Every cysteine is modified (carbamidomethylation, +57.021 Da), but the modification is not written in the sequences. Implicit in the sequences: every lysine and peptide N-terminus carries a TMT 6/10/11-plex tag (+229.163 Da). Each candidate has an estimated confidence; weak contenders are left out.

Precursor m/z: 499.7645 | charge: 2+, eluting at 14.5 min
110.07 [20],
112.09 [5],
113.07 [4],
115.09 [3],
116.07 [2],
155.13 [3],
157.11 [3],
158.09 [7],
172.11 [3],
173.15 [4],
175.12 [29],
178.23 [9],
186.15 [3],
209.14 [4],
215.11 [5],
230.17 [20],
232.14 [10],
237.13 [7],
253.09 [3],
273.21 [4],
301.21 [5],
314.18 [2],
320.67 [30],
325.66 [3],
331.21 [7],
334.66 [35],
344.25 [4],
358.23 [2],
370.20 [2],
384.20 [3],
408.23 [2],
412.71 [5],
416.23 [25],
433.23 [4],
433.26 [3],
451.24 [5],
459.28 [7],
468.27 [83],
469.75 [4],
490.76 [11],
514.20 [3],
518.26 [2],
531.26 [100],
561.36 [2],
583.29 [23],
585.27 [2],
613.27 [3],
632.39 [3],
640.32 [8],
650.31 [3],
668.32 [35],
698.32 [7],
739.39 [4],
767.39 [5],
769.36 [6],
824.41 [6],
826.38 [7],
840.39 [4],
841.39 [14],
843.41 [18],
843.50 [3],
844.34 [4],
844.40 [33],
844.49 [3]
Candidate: ADDHVGR, 99%
Explained intensity: 72%
Cleavages seen: 6 of 6
Source protein: Protein phosphatase 1J (Ppm1j, Q641Y6)
Position in protein: 82-88
Species: Rattus norvegicus
Observed mass: 997.514 Da
Residues whose order the peaks leave open: none
Marked peaks:
110.07  H immonium
112.09  R-NH3 immonium
157.11  y1-H2O
158.09  y1-NH3
175.12  y1
209.14  int. HV-CO
215.11  y2-NH3
230.17  cleaved tag
232.14  y2
237.13  int. HV
253.09  int. DH
273.21  a1
301.21  b1
314.18  y3-NH3
325.66  b4-H2O^2+
331.21  y3
334.66  b4^2+
384.20  b5^2+
412.71  b6^2+
416.23  b2
451.24  y4-NH3
468.27  y4
490.76  prec-H2O^2+
531.26  b3
583.29  y5
640.32  a4
650.31  b4-H2O
668.32  b4
698.32  y6
739.39  a5
767.39  b5
824.41  b6

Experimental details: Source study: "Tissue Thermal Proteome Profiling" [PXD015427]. Sample from Rattus norvegicus. Proteins were subjected to digestion with trypsin. The measurements used Q Exactive as the mass spectrometer and HCD for fragmentation.